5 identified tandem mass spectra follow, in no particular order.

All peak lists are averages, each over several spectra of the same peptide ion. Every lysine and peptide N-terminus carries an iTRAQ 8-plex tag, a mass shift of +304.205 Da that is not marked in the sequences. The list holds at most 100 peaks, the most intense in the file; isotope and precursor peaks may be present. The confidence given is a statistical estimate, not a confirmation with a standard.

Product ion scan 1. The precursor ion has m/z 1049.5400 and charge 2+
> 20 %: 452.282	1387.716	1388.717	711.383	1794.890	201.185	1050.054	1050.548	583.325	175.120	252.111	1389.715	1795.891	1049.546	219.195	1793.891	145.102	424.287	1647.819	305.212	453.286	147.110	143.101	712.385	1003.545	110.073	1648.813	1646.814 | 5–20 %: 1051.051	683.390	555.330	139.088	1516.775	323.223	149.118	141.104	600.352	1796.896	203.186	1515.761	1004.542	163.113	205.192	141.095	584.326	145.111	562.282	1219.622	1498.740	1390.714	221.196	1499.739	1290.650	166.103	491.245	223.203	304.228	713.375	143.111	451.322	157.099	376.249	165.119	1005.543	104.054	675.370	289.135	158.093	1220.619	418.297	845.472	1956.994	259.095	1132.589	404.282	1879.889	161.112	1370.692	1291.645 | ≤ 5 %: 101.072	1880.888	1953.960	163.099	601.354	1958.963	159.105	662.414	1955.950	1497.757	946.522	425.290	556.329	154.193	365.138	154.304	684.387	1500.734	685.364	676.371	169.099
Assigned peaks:
* 175.120 = y1 +R
* 491.245 = y5
* 562.282 = y6 +A
* 675.370 = y7 +I
* 845.472 = y9 +GI
* 946.522 = y10 +T
* 1003.545 = y11 +G
* 1132.589 = y12 +E
* 1219.622 = y13 +S
* 1290.650 = y14 +A
* 1387.716 = y15 +P
* 1515.761 = y16 +Q
* 1646.814 = y17 +M
* 452.282 = b1 +F
* 583.325 = b2 +M
* 711.383 = b3 +Q
* 158.093 = y1-NH3
* 289.135 = y2-NH3
* 1370.692 = y15-NH3
* 685.364 = y15-H2O^2
* 1497.757 = y16-H2O
* 1498.740 = y16-NH3
* 424.287 = a1
* 555.330 = a2
* 683.390 = a3
* 1049.546 = p^2
* 141.104 = PA-CO internal
* 169.099 = PA internal
* 101.072 = immonium Q
* 104.054 = immonium M
* 305.212 = cleaved tag
* 425.290 = a1 M+1
* 453.286 = b1 M+1
* 556.329 = a2 M+1
* 584.326 = b2 M+1
* 676.371 = y7 M+1
* 684.387 = a3 M+1
* 712.385 = b3 M+1
* 1004.542 = y11 M+1
* 1005.543 = y11 M+2
* 1050.054 = p^2 M+1
* 1050.548 = p^2 M+2
* 1051.051 = p^2 M+3
* 1220.619 = y13 M+1
* 1291.645 = y14 M+1
* 1388.717 = y15 M+1
* 1389.715 = y15 M+2
* 1390.714 = y15 M+3
* 1499.739 = y16-NH3 M+1
* 1500.734 = y16-NH3 M+2
* 1516.775 = y16 M+1
* 1647.819 = y17 M+1
* 1648.813 = y17 M+2
Putative peptide: FMQPASEGTGIIAGGAMR [0.99]
Modifications: only the fixed ones | Formula: C83[13C]7H148N25[15N]O27S2 | Theoretical neutral mass: 2097.0654 Da | Matched intensity: 62%

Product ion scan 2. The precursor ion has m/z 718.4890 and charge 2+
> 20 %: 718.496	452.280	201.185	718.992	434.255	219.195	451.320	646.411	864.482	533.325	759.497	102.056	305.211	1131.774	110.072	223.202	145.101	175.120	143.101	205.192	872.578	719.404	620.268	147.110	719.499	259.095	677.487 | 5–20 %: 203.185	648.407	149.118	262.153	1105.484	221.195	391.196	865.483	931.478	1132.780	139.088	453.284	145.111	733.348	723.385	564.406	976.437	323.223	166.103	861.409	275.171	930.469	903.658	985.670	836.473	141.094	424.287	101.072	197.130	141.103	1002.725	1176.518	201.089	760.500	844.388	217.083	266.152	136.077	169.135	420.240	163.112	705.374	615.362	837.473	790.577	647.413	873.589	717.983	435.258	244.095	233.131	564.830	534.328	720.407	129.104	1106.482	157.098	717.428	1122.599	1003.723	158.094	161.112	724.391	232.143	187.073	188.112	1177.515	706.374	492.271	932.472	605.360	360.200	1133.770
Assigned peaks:
* 451.320 = y1 +K
* 564.406 = y2 +L
* 677.487 = y3 +L
* 790.577 = y4 +I
* 903.658 = y5 +L
* 1002.725 = y6 +V
* 434.255 = b1 +E
* 533.325 = b2 +V
* 646.411 = b3 +L
* 759.497 = b4 +I
* 872.578 = b5 +L
* 985.670 = b6 +L
* 718.496 = p^2
* 102.056 = immonium E
* 305.211 = cleaved tag
* 435.258 = b1 M+1
* 534.328 = b2 M+1
* 647.413 = b3 M+1
* 718.992 = p^2 M+1
* 719.499 = p^2 M+2
* 760.500 = b4 M+1
* 873.589 = b5 M+1
* 1003.723 = y6 M+1
Putative peptide: EVLILLK [0.99]
Modifications: only the fixed ones | Formula: C54[13C]14H122N14[15N]2O16 | Theoretical neutral mass: 1434.9635 Da | Matched intensity: 34%

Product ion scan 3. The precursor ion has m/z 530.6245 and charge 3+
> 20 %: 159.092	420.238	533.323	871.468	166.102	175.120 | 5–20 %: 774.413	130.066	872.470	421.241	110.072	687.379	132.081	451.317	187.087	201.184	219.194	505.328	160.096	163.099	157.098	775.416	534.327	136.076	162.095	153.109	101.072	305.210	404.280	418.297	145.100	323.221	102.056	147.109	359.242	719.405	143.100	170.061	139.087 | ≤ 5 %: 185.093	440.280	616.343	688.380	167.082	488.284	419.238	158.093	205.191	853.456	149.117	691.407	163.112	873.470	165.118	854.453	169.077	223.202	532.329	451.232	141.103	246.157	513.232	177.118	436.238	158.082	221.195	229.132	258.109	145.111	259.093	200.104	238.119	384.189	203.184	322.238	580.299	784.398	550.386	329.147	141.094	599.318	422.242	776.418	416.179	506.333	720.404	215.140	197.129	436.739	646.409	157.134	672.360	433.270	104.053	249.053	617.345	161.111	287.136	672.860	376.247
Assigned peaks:
* 175.120 = y1 +R
* 246.157 = y2 +A
* 359.242 = y3 +I
* 488.284 = y4 +E
* 616.343 = y5 +Q
* 687.379 = y6 +A
* 774.413 = y7 +S
* 871.468 = y8 +P
* 436.238 = y8^2
* 420.238 = b1 +D
* 533.323 = b2 +I
* 719.405 = b3 +W
* 158.093 = y1-NH3
* 229.132 = y2-NH3
* 599.318 = y5-NH3
* 853.456 = y8-H2O
* 505.328 = a2
* 691.407 = a3
* 157.098 = PS-CO internal
* 167.082 = PS-H2O internal
* 185.093 = PS internal
* 200.104 = AQ internal
* 258.109 = QE internal
* 287.136 = SAQ internal
* 329.147 = AQE internal
* 384.189 = PSAQ internal
* 416.179 = SAQE internal
* 513.232 = PSAQE internal
* 101.072 = immonium Q
* 102.056 = immonium E
* 159.092 = immonium W
* 305.210 = cleaved tag
* 160.096 = immonium W M+1
* 421.241 = b1 M+1
* 422.242 = b1 M+2
* 436.739 = y8^2 M+1
* 506.333 = a2 M+1
* 534.327 = b2 M+1
* 617.345 = y5 M+1
* 688.380 = y6 M+1
* 720.404 = b3 M+1
* 775.416 = y7 M+1
* 776.418 = y7 M+2
* 854.453 = y8-H2O M+1
* 872.470 = y8 M+1
* 873.470 = y8 M+2
Putative peptide: DIWPSAQEIAR [0.99]
Modifications: only the fixed ones | Formula: C64[13C]7H112N19[15N]O21 | Theoretical neutral mass: 1588.8516 Da | Matched intensity: 64%

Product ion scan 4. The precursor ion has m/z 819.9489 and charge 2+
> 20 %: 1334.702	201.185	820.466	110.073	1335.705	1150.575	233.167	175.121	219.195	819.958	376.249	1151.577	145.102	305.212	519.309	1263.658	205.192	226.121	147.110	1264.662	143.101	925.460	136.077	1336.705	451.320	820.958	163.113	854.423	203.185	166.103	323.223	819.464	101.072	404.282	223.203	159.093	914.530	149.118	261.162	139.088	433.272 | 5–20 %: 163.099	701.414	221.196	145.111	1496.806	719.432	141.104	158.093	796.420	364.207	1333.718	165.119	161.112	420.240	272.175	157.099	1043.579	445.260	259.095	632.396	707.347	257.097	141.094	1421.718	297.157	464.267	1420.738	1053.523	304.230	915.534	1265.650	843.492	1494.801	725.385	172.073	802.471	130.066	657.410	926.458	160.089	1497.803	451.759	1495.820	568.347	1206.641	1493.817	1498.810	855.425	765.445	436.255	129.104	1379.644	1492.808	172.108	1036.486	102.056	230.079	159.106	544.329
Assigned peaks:
* 175.121 = y1 +R
* 445.260 = y5
* 544.329 = y6 +V
* 657.410 = y7 +L
* 843.492 = y8 +W
* 914.530 = y9 +A
* 1043.579 = y10 +E
* 1206.641 = y11 +Y
* 1263.658 = y12 +G
* 376.249 = b1 +A
* 433.272 = b2 +G
* 725.385 = b4 +YE
* 796.420 = b5 +A
* 158.093 = y1-NH3
* 568.347 = a3
* 819.958 = p^2
* 172.073 = GGG internal
* 102.056 = immonium E
* 136.077 = immonium Y
* 159.093 = immonium W
* 305.212 = cleaved tag
* 820.466 = p^2 M+1
* 820.958 = p^2 M+2
* 915.534 = y9 M+1
* 1264.662 = y12 M+1
* 1265.650 = y12 M+2
Putative peptide: AGYEAWLVGGGVR [0.99]
Modifications: only the fixed ones | Formula: C68[13C]7H115N20[15N]O20 | Theoretical neutral mass: 1637.8832 Da | Matched intensity: 27%

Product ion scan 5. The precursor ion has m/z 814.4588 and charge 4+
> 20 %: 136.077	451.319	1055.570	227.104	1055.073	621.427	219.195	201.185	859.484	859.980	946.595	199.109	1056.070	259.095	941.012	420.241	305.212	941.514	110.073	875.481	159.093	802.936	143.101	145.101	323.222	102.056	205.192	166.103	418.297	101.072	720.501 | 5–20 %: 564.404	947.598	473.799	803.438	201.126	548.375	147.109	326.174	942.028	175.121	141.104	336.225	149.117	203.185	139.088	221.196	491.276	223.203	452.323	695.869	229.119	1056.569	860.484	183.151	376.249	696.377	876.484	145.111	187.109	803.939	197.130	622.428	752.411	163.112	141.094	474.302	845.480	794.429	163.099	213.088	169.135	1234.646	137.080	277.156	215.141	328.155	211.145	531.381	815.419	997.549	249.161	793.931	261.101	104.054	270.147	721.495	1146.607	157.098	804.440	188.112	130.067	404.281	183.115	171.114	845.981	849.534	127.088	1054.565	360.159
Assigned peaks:
* 451.319 = y1 +K
* 564.404 = y2 +L
* 621.427 = y3 +G
* 720.501 = y4 +V
* 849.534 = y5 +E
* 946.595 = y6 +P
* 473.799 = y6^2
* 420.241 = b1 +D
* 491.276 = b2 +A
* 875.481 = b6
* 695.869 = b10^2
* 752.411 = b11^2 +L
* 802.936 = b12^2 +T
* 859.484 = b13^2 +L
* 941.012 = b14^2 +Y
* 997.549 = b15^2 +L
* 1055.073 = b16^2 +D
* 793.931 = b12-H2O^2
* 794.429 = b12-NH3^2
* 1146.607 = b18-NH3^2
* 326.174 = PDL internal
* 328.155 = TPE internal
* 102.056 = immonium E
* 136.077 = immonium Y
* 305.212 = cleaved tag
* 137.080 = immonium Y M+1
* 452.323 = y1 M+1
* 474.302 = y6^2 M+1
* 622.428 = y3 M+1
* 696.377 = b10^2 M+1
* 721.495 = y4 M+1
* 803.438 = b12^2 M+1
* 803.939 = b12^2 M+2
* 804.440 = b12^2 M+3
* 859.980 = b13^2 M+1
* 860.484 = b13^2 M+2
* 876.484 = b6 M+1
* 941.514 = b14^2 M+1
* 942.028 = b14^2 M+2
* 947.598 = y6 M+1
* 1055.570 = b16^2 M+1
* 1056.070 = b16^2 M+2
* 1056.569 = b16^2 M+3
Putative peptide: DAVLGDFRPDLTLYLDVTPEVGLK [0.99]
Modifications: only the fixed ones | Formula: C135[13C]14H240N34[15N]2O44 | Theoretical neutral mass: 3253.8060 Da | Matched intensity: 53%

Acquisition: The biological material was derived from Escherichia coli. Fragmentation | HCD.